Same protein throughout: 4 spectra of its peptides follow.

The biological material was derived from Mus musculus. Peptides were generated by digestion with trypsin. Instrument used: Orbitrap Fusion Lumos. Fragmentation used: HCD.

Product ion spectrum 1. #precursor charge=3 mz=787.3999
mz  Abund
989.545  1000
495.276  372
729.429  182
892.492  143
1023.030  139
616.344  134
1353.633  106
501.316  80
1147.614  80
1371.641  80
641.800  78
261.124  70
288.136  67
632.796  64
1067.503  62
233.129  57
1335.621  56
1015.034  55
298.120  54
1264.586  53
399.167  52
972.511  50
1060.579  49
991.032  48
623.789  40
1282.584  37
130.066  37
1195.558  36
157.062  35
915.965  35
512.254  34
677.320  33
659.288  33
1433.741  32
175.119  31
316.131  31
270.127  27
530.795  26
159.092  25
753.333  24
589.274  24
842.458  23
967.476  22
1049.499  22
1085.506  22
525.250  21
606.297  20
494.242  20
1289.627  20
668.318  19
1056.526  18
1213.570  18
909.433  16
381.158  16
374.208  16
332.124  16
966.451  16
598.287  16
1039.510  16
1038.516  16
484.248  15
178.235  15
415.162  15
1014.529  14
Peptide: EWTLM[+15.9949]LHGTQSAPYIDQVVR
Estimated probability: 99%
Could also be: none in contention
Interpreted peaks:
imm W: 159.092
y1: 175.119
internal PY-CO: 233.129
internal PY: 261.124
a2: 288.136
b2-H2O: 298.120
b2: 316.131
internal PYI: 374.208
b3-H2O: 399.167
y8^2: 495.276
y4: 501.316
b4-H2O: 512.254
y9^2: 530.795
b10-H2O^2: 598.287
y5: 616.344
b11-H2O^2: 641.800
b5-H2O: 659.288
b12-H2O^2: 677.320
y6: 729.429
y7: 892.492
b7-H2O: 909.433
y16^2: 915.965
b8-H2O: 966.451
y17^2: 972.511
y8: 989.545
y18-CH4SO^2: 991.032
y18^2: 1023.030
y9: 1060.579
b9-H2O: 1067.503
b9: 1085.506
y10: 1147.614
b10-H2O: 1195.558
b10: 1213.570
b11-H2O: 1282.584
b12-H2O: 1353.633
b12: 1371.641
y13: 1433.741

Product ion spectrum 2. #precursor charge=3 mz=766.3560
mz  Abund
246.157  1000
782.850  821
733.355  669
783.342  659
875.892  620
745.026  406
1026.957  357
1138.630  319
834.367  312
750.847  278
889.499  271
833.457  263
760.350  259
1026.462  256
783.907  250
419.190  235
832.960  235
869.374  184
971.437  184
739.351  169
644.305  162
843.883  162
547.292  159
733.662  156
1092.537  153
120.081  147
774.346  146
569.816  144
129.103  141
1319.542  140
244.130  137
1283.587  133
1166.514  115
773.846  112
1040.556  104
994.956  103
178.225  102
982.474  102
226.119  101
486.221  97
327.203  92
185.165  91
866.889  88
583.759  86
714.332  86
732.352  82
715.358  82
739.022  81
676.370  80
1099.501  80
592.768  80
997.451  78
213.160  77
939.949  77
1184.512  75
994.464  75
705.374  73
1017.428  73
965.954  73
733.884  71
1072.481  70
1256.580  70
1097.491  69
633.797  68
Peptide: VGFDKWPFM[+15.9949]TTHTWGEDAR
Estimated probability: 99%
Could also be: none in contention
Interpreted peaks:
imm F: 120.081
a2: 129.103
internal DK: 244.130
y2: 246.157
b4: 419.190
y8^2: 486.221
b5: 547.292
a6: 705.374
b6-H2O: 715.358
b12^2: 732.352
b6: 733.355
prec-CH4SO^3: 745.026
y13-CH4SO^2: 750.847
prec-H2O^3: 760.350
b13-H2O^2: 773.846
b13-NH3^2: 774.346
y13^2: 782.850
y7: 834.367
b14-H2O^2: 866.889
b14^2: 875.892
y15^2: 939.949
y8: 971.437
y16^2: 997.451
b17-H2O^2: 1017.428
b17^2: 1026.462
b17^2 iso1: 1026.957
y9: 1072.481
y18^2: 1099.501

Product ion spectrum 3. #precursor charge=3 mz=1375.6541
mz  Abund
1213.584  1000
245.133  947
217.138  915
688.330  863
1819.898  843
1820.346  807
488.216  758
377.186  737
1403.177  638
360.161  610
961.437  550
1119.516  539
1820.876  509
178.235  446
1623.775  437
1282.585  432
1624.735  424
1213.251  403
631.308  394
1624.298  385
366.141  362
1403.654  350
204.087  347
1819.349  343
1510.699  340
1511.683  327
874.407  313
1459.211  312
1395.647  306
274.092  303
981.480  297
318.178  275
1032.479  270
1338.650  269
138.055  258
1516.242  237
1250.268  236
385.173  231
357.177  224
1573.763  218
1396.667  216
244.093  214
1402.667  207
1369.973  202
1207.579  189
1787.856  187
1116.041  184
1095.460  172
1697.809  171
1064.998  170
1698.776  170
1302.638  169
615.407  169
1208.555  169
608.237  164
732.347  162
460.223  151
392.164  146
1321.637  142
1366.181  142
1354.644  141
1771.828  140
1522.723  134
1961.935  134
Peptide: MLDQPFM[+15.9949]TDIIEASSISHMPQLIDIYSASWGPTDNGK
Estimated probability: 99%
Could also be: none in contention
Interpreted peaks:
a2: 217.138
internal DQ: 244.093
b2: 245.133
y3: 318.178
internal LDQ: 357.177
b3: 360.161
internal PFM[+15.9949]: 392.164
a4: 460.223
b4: 488.216
internal PFM[+15.9949]TD: 608.237
y6: 631.308
y7: 688.330
b6: 732.347
y8: 874.407
y9: 961.437
y18^2: 981.480
y10: 1032.479
b9: 1095.460
y11: 1119.516
b10: 1208.555
y12: 1282.585
y24^2: 1302.638
b11: 1321.637
prec-NH3^3: 1369.973
y13: 1395.647
y26^2: 1402.667
y26^2 iso1: 1403.177
y27^2: 1459.211
y14: 1510.699
b28-H2O^2: 1573.763
y15: 1623.775
b32-NH3^2: 1787.856
y33^2: 1819.349
y18: 1961.935

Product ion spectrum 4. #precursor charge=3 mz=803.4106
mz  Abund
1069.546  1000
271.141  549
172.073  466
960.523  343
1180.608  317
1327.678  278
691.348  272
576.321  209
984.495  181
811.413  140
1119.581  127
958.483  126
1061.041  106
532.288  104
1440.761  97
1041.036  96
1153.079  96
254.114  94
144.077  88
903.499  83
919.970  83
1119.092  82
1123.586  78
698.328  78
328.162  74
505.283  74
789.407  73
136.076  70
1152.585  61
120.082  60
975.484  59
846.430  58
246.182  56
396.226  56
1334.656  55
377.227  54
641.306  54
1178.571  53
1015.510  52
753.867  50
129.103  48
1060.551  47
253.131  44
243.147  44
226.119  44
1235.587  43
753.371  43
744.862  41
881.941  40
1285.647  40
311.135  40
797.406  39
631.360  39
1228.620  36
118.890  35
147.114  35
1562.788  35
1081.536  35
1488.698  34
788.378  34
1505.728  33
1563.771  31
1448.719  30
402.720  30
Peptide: NGVGLEFNHLFGYGVLDAGAMVK
Estimated probability: 99%
Could also be: none in contention
Interpreted peaks:
imm F: 120.082
y1-H2O: 129.103
imm Y: 136.076
a2: 144.077
y1: 147.114
b2: 172.073
a3: 243.147
y2: 246.182
b3-H2O: 253.131
b3-NH3: 254.114
b3: 271.141
b4-NH3: 311.135
b4: 328.162
y3: 377.227
y8^2: 402.720
y5: 505.283
y6: 576.321
y7: 691.348
b14^2: 753.371
b14^2 iso1: 753.867
y15^2: 789.407
prec-H2O^3: 797.406
y16^2: 846.430
y9: 903.499
y17^2: 919.970
y10: 960.523
y18-H2O^2: 975.484
y18^2: 984.495
y19^2: 1041.036
y20-H2O^2: 1060.551
y20-NH3^2: 1061.041
y20^2: 1069.546
y21^2: 1119.092
y11: 1123.586
y12: 1180.608
b11: 1228.620
b12: 1285.647
y13: 1327.678
y14: 1440.761
b14-NH3: 1488.698
b14: 1505.728

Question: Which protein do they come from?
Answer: Neuroendocrine convertase 2 (Pcsk2, P21661).

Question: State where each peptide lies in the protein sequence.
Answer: MLDQPFMTDIIEASSISHMPQLIDIYSASWGPTDNGK (239-275), NGVGLEFNHLFGYGVLDAGAMVK (431-453), VGFDKWPFMTTHTWGEDAR (546-564), EWTLMLHGTQSAPYIDQVVR (585-604).

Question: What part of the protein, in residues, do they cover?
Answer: Covered residues: 99/637 (16%).